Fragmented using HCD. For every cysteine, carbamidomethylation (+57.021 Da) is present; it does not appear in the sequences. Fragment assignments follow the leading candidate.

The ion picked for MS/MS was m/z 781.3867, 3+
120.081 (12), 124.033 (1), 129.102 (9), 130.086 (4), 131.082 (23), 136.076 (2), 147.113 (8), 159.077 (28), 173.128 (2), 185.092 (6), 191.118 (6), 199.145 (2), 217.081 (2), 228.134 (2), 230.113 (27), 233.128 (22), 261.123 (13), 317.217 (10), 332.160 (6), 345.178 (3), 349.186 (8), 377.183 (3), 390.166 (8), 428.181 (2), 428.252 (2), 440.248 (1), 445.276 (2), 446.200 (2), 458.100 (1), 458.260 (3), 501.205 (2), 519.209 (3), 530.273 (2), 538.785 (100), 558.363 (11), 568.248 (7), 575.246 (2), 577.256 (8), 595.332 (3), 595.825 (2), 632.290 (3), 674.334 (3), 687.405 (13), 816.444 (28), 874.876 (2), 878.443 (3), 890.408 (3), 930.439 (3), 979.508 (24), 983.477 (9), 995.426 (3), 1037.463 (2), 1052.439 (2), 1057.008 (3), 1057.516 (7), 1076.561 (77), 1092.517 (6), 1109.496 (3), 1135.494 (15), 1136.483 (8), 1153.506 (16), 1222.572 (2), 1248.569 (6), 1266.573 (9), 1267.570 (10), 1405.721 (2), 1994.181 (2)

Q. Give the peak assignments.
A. 147.113 is y1+, 317.217 is y3+, 445.276 is y4+, 558.363 is y5+, 687.405 is y6+, 816.444 is y7+, 979.508 is y8+, 1076.561 is y9+, 538.785 is y9++, 595.332 is y10++, 1405.721 is y12+, 983.477 is y17++, 1057.008 is y18++, 1092.517 is y19++, 159.077 is b2+, 230.113 is b3+, 377.183 is b4+, 1052.439 is b10+, 1153.506 is b11+, 577.256 is b11++, 1266.573 is b12+, 129.102 is y1-H2O+, 130.086 is y1-NH3+, 428.252 is y4-NH3+, 530.273 is y9-NH3++, 446.200 is b5-H2O+, 575.246 is b6-H2O+, 1135.494 is b11-H2O+, 1136.483 is b11-NH3+, 568.248 is b11-H2O++, 1248.569 is b12-H2O+, 131.082 is a2+, 349.186 is a4+, 217.081 is internal SE, 233.128 is internal PY-CO, 261.123 is internal PY, 345.178 is internal SEK, 390.166 is internal PYE, 458.260 is internal KDTL, 519.209 is internal PYEE, 632.290 is internal PYEEL, 120.081 is imm F, 136.076 is imm Y, 1057.516 is y18++ isotope, 1267.570 is b12+ isotope

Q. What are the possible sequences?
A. SAAFSESEKDTLPYEELQGLK (prob. 0.99)

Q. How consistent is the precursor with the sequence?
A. Theory gives m/z 781.3848; the error is then +2.4 ppm.

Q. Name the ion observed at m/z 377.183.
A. The peak at m/z 377.183 belongs to b4+, i.e. the first 4 residues (SAAF), charge 1+.

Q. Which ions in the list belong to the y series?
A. y1, y3, y4, y5, y6, y7, y8, y9, y10, y12, y17, y18 and y19.

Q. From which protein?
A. Serine/threonine-protein kinase Nek9 (NEK9, Q8TD19), residues 832 to 852.